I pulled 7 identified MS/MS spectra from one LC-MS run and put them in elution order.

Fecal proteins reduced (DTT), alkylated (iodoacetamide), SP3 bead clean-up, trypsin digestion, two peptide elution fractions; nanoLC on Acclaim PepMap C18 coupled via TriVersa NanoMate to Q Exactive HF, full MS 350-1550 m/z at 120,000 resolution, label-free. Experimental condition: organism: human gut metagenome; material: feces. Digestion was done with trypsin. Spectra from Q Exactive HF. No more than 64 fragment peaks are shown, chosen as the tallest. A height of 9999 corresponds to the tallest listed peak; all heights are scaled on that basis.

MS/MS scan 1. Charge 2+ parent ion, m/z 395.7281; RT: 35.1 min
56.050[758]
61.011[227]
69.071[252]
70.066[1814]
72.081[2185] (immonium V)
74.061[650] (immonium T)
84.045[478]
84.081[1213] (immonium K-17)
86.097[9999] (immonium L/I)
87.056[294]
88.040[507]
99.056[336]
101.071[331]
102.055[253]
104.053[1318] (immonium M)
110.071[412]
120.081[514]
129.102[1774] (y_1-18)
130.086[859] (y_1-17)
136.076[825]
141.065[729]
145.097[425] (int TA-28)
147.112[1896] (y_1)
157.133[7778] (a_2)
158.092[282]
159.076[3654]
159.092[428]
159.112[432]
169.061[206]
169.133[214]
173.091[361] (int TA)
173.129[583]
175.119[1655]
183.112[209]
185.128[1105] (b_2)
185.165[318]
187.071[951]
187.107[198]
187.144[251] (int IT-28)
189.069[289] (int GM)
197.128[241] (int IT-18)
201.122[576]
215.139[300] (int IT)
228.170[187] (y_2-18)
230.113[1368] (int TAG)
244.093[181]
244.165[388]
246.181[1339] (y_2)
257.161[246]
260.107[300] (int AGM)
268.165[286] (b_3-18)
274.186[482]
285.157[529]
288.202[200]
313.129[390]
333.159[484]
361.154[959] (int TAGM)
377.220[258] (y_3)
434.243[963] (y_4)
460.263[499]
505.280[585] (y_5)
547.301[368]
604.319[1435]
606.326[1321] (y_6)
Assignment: AITAGMVK
Certainty: almost certain, 99%
PTMs: none
Matched intensity: 63%
Bonds covered: 6 of 7
Observed mass: 789.442 Da
Order not fixed by the main ion series: A1-I2

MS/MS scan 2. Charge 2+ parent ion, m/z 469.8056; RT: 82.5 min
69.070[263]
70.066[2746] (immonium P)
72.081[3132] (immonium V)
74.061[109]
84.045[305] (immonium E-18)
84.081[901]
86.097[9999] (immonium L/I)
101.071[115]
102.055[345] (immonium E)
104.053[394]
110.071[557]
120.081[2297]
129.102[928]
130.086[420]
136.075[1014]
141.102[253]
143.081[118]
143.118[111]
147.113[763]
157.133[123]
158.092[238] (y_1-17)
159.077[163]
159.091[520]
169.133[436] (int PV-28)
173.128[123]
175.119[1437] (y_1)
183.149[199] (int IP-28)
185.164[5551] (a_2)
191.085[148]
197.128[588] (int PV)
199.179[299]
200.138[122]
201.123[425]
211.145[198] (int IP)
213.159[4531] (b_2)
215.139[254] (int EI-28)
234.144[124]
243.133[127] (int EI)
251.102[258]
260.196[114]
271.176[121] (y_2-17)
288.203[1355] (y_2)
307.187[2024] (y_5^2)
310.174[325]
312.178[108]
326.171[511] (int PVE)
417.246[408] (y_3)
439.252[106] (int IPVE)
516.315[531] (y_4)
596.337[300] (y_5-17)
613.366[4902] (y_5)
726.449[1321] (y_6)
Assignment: IVIPVEIR
Certainty: almost certain, 99%
PTMs: none
Matched intensity: 79%
Bonds covered: 6 of 7
Observed mass: 937.597 Da
Order not fixed by the main ion series: I1-V2

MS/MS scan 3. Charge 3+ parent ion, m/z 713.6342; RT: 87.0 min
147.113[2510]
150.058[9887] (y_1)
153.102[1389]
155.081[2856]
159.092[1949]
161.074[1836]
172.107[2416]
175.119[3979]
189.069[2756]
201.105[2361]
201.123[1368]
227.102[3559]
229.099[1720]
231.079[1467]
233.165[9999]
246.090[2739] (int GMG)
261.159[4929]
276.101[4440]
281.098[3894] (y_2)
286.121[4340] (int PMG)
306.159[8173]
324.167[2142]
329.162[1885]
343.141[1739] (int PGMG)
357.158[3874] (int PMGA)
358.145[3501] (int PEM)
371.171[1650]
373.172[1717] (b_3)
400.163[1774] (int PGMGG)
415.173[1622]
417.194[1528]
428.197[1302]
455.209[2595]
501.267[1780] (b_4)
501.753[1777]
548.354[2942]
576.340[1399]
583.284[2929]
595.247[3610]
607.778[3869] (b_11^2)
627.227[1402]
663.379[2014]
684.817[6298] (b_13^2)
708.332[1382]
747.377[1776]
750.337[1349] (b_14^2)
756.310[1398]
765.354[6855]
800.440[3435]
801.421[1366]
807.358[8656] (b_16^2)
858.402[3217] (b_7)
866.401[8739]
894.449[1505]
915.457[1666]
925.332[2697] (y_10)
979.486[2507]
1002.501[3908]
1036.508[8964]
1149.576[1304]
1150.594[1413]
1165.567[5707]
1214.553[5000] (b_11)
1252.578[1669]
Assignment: KEDKPEMPMGAPGMGGMGGMM
Certainty: highly likely, 90%
PTMs: none
Matched intensity: 32%
Bonds covered: 9 of 20
Observed mass: 2137.881 Da
Order not fixed by the main ion series: K1-D3, P5-M7, P8-A11, P12-G13, M17-G19

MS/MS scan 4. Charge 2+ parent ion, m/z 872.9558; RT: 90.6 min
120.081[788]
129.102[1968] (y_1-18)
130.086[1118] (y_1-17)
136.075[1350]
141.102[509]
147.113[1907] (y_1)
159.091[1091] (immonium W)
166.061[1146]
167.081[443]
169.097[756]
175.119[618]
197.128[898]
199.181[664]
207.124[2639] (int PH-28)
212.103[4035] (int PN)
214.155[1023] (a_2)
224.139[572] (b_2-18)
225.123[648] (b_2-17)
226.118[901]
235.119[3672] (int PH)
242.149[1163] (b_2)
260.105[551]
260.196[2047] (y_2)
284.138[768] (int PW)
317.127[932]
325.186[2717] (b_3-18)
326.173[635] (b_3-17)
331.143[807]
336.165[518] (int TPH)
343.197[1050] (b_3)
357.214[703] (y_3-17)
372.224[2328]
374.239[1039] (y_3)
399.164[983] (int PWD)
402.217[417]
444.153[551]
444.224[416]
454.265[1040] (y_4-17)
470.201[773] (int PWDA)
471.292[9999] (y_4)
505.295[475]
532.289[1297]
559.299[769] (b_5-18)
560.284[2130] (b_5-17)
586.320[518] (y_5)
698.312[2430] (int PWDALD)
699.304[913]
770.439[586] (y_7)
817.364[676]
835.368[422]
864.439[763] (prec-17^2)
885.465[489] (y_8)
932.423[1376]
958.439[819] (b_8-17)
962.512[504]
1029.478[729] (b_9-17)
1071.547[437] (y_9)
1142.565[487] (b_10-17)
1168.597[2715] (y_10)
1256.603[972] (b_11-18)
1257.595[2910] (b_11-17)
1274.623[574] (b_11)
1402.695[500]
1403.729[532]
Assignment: QLTPHPWDALDPNLK
Certainty: almost certain, 99%
PTMs: none
Matched intensity: 74%
Bonds covered: 11 of 14
Observed mass: 1743.897 Da
Order not fixed by the main ion series: Q1-L2, P4-H5, A9-L10

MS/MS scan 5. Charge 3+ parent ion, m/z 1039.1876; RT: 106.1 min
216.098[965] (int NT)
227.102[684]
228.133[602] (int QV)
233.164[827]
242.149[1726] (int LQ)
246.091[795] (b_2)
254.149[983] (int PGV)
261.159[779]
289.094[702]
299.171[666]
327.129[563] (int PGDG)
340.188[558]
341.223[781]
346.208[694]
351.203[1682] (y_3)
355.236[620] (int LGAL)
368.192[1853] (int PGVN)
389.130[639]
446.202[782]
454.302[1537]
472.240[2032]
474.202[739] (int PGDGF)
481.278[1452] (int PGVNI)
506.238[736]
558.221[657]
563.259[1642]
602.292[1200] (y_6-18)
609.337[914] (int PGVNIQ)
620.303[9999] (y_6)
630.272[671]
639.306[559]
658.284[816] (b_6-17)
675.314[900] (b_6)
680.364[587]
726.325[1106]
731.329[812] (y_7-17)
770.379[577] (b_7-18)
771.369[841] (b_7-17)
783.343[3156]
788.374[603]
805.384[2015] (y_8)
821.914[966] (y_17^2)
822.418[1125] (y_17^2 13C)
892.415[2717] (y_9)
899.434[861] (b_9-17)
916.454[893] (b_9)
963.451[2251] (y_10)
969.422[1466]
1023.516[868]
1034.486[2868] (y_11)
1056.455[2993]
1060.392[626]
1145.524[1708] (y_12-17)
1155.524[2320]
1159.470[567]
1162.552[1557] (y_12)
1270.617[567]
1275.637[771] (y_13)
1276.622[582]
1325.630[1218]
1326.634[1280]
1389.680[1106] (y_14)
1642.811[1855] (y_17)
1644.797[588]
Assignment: MNTTQVLGALQSQTPGVNIQAASGQPGDGFK
Certainty: highly likely, 90%
PTMs: none
Matched intensity: 59%
Bonds covered: 13 of 30
Observed mass: 3114.541 Da
Order not fixed by the main ion series: M1-N2, T3-V6, L7-A9, L10-T14, P15-V17, G24-Q25, P26-D28, G29-K31

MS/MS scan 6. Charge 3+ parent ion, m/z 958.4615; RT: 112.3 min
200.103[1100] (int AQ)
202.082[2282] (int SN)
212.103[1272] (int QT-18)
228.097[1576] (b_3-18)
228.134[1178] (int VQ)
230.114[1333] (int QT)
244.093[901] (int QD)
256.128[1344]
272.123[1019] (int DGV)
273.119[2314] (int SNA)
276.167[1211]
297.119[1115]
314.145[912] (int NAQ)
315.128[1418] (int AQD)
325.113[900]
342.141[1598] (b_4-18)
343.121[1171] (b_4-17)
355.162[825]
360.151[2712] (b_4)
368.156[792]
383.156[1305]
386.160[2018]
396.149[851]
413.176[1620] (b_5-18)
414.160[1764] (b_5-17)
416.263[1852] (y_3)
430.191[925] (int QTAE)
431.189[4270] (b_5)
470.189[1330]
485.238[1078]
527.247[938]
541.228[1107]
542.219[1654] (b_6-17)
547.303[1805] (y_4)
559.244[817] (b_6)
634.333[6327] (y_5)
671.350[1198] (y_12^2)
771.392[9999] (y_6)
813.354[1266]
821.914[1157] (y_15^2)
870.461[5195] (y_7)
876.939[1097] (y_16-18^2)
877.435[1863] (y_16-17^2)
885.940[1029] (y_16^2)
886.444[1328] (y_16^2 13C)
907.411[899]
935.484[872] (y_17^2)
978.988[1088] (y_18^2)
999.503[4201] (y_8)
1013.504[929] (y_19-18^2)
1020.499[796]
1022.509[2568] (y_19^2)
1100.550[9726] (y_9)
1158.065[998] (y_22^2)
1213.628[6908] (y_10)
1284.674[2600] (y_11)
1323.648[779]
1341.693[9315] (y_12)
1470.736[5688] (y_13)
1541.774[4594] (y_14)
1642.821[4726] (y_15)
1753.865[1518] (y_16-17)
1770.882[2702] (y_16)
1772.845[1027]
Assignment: ASSNAQDGVSSVQTAEGALTEVHSMLQR
Certainty: almost certain, 99%
PTMs: none
Matched intensity: 86%
Bonds covered: 20 of 27
Observed mass: 2872.363 Da
Order not fixed by the main ion series: A1-N4, D7-V9, L26-R28

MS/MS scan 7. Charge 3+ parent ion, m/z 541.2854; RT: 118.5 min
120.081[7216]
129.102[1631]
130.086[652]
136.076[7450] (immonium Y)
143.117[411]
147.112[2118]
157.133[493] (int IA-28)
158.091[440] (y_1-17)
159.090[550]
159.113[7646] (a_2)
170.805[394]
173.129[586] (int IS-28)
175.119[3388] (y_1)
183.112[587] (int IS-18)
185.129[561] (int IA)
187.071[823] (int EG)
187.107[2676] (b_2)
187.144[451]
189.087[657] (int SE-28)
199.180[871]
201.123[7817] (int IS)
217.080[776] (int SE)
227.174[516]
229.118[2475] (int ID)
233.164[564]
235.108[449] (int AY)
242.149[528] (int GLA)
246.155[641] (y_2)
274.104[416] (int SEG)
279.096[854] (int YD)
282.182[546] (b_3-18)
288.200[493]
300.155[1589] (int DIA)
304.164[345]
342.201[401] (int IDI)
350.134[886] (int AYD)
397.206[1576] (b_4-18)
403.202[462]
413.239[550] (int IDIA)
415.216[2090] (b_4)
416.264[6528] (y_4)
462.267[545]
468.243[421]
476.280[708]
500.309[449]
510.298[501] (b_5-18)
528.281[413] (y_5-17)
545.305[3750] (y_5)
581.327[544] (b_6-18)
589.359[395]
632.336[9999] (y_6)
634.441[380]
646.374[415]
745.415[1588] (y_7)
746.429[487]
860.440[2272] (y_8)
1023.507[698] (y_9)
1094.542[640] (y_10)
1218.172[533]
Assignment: SVIDIAYDISEGLAR
Certainty: almost certain, 99%
PTMs: none
Matched intensity: 78%
Bonds covered: 11 of 14
Observed mass: 1620.834 Da
Order not fixed by the main ion series: S1-V2, I3-D4, G12-L13